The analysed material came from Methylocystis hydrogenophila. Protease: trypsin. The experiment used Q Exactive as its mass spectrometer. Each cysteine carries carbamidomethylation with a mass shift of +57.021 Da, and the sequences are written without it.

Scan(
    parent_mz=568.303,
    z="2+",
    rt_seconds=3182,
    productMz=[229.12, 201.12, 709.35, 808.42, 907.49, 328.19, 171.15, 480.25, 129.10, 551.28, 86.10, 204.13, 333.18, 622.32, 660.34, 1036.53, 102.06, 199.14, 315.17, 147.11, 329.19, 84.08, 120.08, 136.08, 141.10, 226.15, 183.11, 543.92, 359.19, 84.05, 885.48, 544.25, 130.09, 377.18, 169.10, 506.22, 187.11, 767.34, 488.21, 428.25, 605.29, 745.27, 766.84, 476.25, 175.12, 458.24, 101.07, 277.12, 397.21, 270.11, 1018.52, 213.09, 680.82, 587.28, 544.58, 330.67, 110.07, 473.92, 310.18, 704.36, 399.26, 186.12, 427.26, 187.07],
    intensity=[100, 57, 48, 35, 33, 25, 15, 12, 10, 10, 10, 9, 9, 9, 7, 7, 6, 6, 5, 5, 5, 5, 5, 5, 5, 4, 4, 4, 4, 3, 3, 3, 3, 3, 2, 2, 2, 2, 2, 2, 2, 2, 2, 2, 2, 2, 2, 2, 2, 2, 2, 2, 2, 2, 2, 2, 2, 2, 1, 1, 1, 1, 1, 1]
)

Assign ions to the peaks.
147.11 = y1 +K, 204.13 = y2 +G, 333.18 = y3 +E, 480.25 = y4 +F, 551.28 = y5 +A, 622.32 = y6 +A, 709.35 = y7 +S, 808.42 = y8 +V, 907.49 = y9 +V, 1036.53 = y10 +E, 229.12 = b2 +VE, 328.19 = b3 +V, 427.26 = b4 +V, 129.10 = y1-H2O, 130.09 = y1-NH3, 186.12 = y2-H2O, 187.11 = y2-NH3, 315.17 = y3-H2O, 605.29 = y6-NH3, 1018.52 = y10-H2O, 310.18 = b3-H2O, 201.12 = a2, 399.26 = a4, 171.15 = internal VV-CO, 187.07 = internal EG, 199.14 = internal VV, 277.12 = internal FE, 377.18 = internal SAAF, 84.05 = E-H2O immonium, 84.08 = K-NH3 immonium, 102.06 = E immonium, 120.08 = F immonium

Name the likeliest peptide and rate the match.
VEVVSAAFEGK
Probability: 0.99

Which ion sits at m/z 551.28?
The annotation at m/z 551.28 is y5, which stands for the last 5 residues (AFEGK), charge 1+.

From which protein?
BolA family transcriptional regulator (F7D13_10835, A0ABX6EJH6, Methylocystis rosea), residues 51 to 61 (shared; other genes: 1).

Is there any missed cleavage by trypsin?
None present.

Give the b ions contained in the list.
b2, b3 and b4.